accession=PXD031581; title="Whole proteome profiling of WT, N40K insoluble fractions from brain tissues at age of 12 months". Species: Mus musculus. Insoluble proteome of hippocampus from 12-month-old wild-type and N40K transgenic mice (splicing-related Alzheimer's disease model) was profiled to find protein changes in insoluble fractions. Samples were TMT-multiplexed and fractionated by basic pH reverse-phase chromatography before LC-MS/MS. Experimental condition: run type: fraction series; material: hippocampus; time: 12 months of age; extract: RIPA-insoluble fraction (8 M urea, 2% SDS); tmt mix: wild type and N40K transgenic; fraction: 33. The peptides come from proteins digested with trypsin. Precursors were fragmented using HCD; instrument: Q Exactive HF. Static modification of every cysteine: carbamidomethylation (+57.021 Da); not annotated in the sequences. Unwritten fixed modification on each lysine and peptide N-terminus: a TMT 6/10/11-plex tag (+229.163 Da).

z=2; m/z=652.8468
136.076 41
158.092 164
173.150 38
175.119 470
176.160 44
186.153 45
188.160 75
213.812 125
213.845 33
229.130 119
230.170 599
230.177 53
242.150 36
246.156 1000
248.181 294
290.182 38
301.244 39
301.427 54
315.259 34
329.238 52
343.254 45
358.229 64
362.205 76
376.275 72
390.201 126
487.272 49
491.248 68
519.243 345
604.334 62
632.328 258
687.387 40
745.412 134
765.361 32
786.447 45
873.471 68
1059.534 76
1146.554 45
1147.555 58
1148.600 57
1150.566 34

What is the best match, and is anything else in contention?
CEILQADAR
Estimated confidence: 99%

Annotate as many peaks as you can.
y1 175.12, y2 246.16, y7 786.45, b1 390.20, b2 519.24, b3 632.33, b4 745.41, b5 873.47, b7 1059.53, y1-NH3 158.09, y2-NH3 229.13, a1 362.21, a2 491.25, a3 604.33, int. LQ 242.15, whole tag 230.17

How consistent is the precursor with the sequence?
The theoretical m/z is 652.8451, which gives an error of +2.5 ppm.

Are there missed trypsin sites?
No missed cleavages.